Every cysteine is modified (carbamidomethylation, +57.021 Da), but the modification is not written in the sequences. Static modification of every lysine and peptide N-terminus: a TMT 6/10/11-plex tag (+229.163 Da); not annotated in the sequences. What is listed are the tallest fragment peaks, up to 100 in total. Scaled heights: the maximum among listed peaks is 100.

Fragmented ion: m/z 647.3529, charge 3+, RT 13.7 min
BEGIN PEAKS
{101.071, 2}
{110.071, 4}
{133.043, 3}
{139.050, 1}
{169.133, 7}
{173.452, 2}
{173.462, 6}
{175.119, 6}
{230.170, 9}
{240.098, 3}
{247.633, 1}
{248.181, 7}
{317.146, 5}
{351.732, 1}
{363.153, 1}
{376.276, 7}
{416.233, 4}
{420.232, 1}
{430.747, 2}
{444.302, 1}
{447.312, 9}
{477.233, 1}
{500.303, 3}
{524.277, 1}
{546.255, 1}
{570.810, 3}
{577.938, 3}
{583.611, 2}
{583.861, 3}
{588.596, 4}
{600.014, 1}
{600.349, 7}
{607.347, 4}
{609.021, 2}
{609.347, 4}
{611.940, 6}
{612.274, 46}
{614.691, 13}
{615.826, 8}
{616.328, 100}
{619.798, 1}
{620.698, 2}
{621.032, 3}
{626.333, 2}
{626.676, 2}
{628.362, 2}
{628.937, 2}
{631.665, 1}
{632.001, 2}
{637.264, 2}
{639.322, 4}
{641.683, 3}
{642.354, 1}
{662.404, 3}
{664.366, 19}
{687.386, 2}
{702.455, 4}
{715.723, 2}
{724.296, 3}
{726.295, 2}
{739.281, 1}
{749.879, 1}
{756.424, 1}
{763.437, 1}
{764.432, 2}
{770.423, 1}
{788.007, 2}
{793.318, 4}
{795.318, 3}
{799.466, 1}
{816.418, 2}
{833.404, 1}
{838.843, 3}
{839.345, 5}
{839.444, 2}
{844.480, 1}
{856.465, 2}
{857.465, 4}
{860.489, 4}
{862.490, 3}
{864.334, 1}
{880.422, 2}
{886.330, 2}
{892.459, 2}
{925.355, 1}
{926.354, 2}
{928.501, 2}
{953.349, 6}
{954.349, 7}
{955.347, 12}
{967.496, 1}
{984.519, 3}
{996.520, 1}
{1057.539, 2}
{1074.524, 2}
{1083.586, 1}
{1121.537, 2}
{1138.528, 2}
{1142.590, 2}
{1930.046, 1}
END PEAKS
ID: AAQQQTVQQQPLAGSR (strong, 90%)
Modified residues: only the fixed ones | Elemental formula: C78[13C]4H139N26[15N]O27 | Monoisotopic mass: 1939.0438 Da | Mass error: -3.6 ppm | Explained intensity: 10% | Neutral mass: 1939.037 Da | Stretches of unproven order: A1-Q3, P11-S15
Fragment ions: immonium Q 101.071, y1 175.119, tag ion 230.170, b3 500.303, y6 600.349, b4 628.362, prec-NH3^3 641.683, b5 756.424, b6-H2O 839.444, y8 856.465, b6 857.465, y9-NH3 967.496, y9 984.519, y10 1083.586

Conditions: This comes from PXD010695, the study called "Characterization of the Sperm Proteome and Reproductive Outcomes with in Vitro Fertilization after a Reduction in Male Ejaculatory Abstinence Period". The sample under study is from Homo sapiens. Recorded for this sample: material: sperm from semen; clinical group: normal. enzyme=trypsin. Setup: Orbitrap Fusion, HCD.